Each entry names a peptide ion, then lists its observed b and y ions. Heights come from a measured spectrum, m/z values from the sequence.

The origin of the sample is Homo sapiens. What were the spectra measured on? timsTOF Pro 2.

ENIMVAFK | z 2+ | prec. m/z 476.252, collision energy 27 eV
m/z 595.327; intensity 999; ion y5
m/z 365.218; intensity 944; ion y3
m/z 464.287; intensity 493; ion y4
m/z 294.181; intensity 397; ion y2
m/z 708.411; intensity 253; ion y6
m/z 822.454; intensity 243; ion y7
m/z 244.093; intensity 181; ion b2
m/z 805.391; intensity 181; ion b7
m/z 357.177; intensity 168; ion b3
m/z 488.217; intensity 130; ion b4

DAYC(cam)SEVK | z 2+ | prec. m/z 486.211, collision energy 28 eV
m/z 622.286; intensity 999; ion y5
m/z 785.350; intensity 800; ion y6
m/z 350.135; intensity 569; ion b3
m/z 726.240; intensity 496; ion b6
m/z 856.387; intensity 430; ion y7
m/z 462.256; intensity 245; ion y4
m/z 510.165; intensity 146; ion b4

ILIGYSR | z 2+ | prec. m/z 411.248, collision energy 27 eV
m/z 595.320; intensity 999; ion y5
m/z 482.236; intensity 517; ion y4
m/z 708.404; intensity 484; ion y6
m/z 425.214; intensity 123; ion y3
m/z 647.376; intensity 111; ion b6

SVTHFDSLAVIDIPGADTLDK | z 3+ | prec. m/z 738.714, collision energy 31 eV
m/z 816.410; intensity 999; ion y8
m/z 579.306; intensity 358; ion y11^2
m/z 643.325; intensity 348; ion b12^2
m/z 774.342; intensity 338; ion b7
m/z 958.463; intensity 331; ion b9
m/z 1057.531; intensity 307; ion b10
m/z 408.709; intensity 272; ion y8^2
m/z 479.735; intensity 262; ion b9^2
m/z 719.357; intensity 262; ion y7
m/z 529.269; intensity 258; ion b10^2
m/z 748.393; intensity 234; ion b14^2
m/z 585.811; intensity 227; ion b11^2
m/z 1044.521; intensity 214; ion y10
m/z 1327.710; intensity 186; ion y13
m/z 887.426; intensity 176; ion b8
m/z 699.867; intensity 169; ion b13^2
m/z 375.224; intensity 134; ion y3
m/z 662.336; intensity 127; ion y6
m/z 929.494; intensity 86; ion y9
m/z 1285.642; intensity 83; ion b12
m/z 1170.615; intensity 79; ion b11
m/z 1157.605; intensity 38; ion y11

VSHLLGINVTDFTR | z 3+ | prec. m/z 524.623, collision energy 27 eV
m/z 639.310; intensity 999; ion y5
m/z 720.440; intensity 911; ion b7
m/z 538.262; intensity 792; ion y4
m/z 834.483; intensity 713; ion b8
m/z 738.378; intensity 471; ion y6
m/z 369.693; intensity 343; ion y6^2
m/z 423.235; intensity 343; ion y3
m/z 417.745; intensity 260; ion b8^2
m/z 517.803; intensity 238; ion b10^2
m/z 550.335; intensity 220; ion b5
m/z 360.724; intensity 216; ion b7^2
m/z 933.552; intensity 194; ion b9
m/z 437.251; intensity 167; ion b4
m/z 607.356; intensity 123; ion b6
m/z 852.421; intensity 44; ion y7

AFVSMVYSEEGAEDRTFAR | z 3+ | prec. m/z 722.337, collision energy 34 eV
m/z 924.415; intensity 999; ion y16^2
m/z 880.899; intensity 385; ion y15^2
m/z 973.949; intensity 378; ion y17^2
m/z 815.379; intensity 361; ion y14^2
m/z 765.845; intensity 334; ion y13^2
m/z 684.313; intensity 297; ion y12^2
m/z 219.113; intensity 204; ion b2
m/z 576.276; intensity 161; ion y10^2
m/z 635.322; intensity 145; ion b6
m/z 318.181; intensity 117; ion b3
m/z 765.400; intensity 104; ion y6
m/z 405.213; intensity 101; ion b4
m/z 325.690; intensity 90; ion y5^2
m/z 536.254; intensity 88; ion b5
m/z 640.797; intensity 85; ion y11^2
m/z 965.480; intensity 84; ion y8
m/z 511.754; intensity 77; ion y9^2
m/z 1047.484; intensity 56; ion y18^2
m/z 1014.460; intensity 19; ion b9
m/z 650.373; intensity 18; ion y5

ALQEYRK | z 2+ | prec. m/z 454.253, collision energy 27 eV
m/z 595.320; intensity 999; ion y4
m/z 723.378; intensity 901; ion y5
m/z 466.277; intensity 177; ion y3
m/z 836.462; intensity 165; ion y6
m/z 605.293; intensity 85; ion b5
m/z 761.394; intensity 85; ion b6

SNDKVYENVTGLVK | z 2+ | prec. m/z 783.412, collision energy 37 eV
m/z 544.273; intensity 999; ion b5
m/z 836.378; intensity 968; ion b7
m/z 517.334; intensity 860; ion y5
m/z 707.336; intensity 860; ion b6
m/z 859.488; intensity 676; ion y8
m/z 359.265; intensity 615; ion y3
m/z 1049.490; intensity 569; ion b9
m/z 1150.537; intensity 553; ion b10
m/z 445.204; intensity 522; ion b4
m/z 1022.552; intensity 492; ion y9
m/z 1320.643; intensity 169; ion b12
m/z 1121.620; intensity 154; ion y10